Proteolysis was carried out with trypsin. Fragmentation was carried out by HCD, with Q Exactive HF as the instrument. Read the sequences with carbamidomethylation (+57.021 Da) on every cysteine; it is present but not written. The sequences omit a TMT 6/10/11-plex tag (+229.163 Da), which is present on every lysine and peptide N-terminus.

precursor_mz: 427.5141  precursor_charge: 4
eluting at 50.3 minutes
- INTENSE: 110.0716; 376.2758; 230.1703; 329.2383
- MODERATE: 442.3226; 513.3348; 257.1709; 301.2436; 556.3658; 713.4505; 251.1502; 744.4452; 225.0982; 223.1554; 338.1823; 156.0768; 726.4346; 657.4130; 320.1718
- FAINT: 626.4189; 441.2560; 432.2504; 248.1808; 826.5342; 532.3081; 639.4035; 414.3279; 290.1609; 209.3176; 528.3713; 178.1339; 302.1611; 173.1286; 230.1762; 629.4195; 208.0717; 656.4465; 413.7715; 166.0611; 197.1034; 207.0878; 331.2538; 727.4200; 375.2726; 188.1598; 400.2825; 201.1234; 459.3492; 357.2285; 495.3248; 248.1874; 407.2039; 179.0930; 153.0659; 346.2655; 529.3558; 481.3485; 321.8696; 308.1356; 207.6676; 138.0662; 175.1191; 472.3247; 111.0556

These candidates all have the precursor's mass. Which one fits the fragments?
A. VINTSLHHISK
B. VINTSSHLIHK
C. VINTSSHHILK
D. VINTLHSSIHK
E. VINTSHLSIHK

Answer: E
Totals of matched b and y ions: 9 for A, 10 for B, 7 for C, 10 for D and 15 for E.

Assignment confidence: firm, 99%
Interpreted peaks: 110.0716 -> immonium H, 376.2758 -> y1, 230.1703 -> tag ion, 329.2383 -> b1, 442.3226 -> b2, 513.3348 -> y2, 257.1709 -> y2^2, 301.2436 -> a1, 556.3658 -> b3, 713.4505 -> y4, 251.1502 -> internal-HL, 744.4452 -> b5, 225.0982 -> internal-SH, 223.1554 -> internal-HL-CO, 338.1823 -> internal-SHL, 726.4346 -> b5-H2O, 657.4130 -> b4, 320.1718 -> internal-SHL-H2O, 626.4189 -> y3, 441.2560 -> b6^2, 432.2504 -> b6-H2O^2, 826.5342 -> y5, 532.3081 -> b8-H2O^2, 639.4035 -> b4-H2O, 414.3279 -> a2, 528.3713 -> a3, 173.1286 -> internal-LS-CO, 629.4195 -> a4, 413.7715 -> y5^2, 197.1034 -> internal-SH-CO, 207.0878 -> internal-SH-H2O, 727.4200 -> b5-NH3, 201.1234 -> internal-LS, 357.2285 -> y4^2, 495.3248 -> y2-H2O, 321.8696 -> y6^3